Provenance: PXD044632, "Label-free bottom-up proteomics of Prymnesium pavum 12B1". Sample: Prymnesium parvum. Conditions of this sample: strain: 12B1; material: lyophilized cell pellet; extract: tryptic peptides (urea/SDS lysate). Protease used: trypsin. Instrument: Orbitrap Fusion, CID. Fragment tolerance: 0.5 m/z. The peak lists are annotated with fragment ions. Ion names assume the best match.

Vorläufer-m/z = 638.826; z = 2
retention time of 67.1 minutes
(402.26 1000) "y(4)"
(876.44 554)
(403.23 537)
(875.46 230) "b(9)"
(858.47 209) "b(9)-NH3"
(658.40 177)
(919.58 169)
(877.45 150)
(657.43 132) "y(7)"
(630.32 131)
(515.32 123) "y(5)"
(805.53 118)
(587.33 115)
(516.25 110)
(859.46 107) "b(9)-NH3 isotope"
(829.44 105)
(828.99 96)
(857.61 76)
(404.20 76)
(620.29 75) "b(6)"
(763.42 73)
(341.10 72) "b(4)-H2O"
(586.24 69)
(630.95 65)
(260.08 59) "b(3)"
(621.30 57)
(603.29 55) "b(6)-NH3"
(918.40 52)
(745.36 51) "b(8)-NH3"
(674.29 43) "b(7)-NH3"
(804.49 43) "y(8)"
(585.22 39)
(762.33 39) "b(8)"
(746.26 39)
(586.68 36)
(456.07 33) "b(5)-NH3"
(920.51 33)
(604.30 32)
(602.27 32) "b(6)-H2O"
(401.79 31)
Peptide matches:
1. GDSVNFAAIPASK - high
Monoisotopic mass: 1275.6459 Da; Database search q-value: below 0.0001; From protein: PsbP C-terminal domain-containing protein (AB1Y20_006732, A0AB34IZ79); Location: 142-154; Taxon: Prymnesium parvum